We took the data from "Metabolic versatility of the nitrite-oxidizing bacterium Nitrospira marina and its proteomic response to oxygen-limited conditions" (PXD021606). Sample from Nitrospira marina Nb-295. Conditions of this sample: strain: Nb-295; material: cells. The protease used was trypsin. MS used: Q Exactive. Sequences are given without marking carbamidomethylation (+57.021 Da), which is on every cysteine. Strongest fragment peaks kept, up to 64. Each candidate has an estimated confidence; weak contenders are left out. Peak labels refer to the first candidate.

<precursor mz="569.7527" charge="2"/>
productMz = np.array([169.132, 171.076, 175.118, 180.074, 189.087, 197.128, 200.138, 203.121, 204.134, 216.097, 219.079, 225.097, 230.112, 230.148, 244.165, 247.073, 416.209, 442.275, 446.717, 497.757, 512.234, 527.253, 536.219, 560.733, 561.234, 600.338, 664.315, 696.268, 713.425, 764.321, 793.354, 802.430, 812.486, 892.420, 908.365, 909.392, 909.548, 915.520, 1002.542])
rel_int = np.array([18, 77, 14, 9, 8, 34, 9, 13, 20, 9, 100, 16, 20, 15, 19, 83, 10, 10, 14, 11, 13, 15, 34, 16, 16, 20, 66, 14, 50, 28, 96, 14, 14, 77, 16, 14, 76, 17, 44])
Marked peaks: none
Candidates: no reliable match
Precursor neutral mass: 1137.491 Da